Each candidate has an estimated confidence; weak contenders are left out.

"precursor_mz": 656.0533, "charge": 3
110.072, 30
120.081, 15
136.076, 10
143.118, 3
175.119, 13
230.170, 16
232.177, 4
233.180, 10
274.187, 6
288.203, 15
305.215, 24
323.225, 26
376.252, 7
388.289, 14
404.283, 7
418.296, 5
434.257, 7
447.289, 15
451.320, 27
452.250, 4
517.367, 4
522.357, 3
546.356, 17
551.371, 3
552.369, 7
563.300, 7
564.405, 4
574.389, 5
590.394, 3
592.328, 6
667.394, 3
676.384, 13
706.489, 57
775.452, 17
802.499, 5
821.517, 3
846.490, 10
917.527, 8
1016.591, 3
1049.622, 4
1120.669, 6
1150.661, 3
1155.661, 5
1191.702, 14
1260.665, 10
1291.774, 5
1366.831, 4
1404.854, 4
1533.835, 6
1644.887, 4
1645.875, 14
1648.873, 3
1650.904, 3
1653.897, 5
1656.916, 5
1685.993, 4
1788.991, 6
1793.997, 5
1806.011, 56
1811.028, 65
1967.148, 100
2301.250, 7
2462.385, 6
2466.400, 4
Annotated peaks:
305.215: intact tag
434.257: b1
451.320: y1
563.300: b2
590.394: y2-NH3
676.384: b3
706.489: y3
775.452: b4
821.517: y4
846.490: b5
917.527: b6
1016.591: b7
1049.622: y6
1120.669: y7
1191.702: y8
1260.665: b9
Best hit: [TMTpro]-EELVAAVEDVRK[TMTpro]
Confidence in the match: 99%
Modified residues: a TMTpro tag on the N-terminus and a TMTpro tag on K12
Molecular formula: C74[13C]14H150N18[15N]4O27
Calculated mass: 1965.1392 Da
From protein: Catenin alpha-1 (CTNNA1, A0A9F2QY62)
Measured neutral mass: 1965.138 Da
Order taken from the database: V10-R11

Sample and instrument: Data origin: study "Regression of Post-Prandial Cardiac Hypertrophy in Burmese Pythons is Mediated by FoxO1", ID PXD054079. The sample was obtained from Python bivittatus. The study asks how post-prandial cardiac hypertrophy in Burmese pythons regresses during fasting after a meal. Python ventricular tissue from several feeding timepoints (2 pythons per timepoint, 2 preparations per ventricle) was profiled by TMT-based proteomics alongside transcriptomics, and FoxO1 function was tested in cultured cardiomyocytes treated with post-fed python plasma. Sample conditions: material: heart ventricle tissue; mixed: pooled feeding timepoints (TMT multiplex). Proteolysis was carried out with trypsin. Instrument | Q Exactive HF-X. Multiply charged fragments may be listed at their singly charged m/z, since the data were charge-deconvoluted.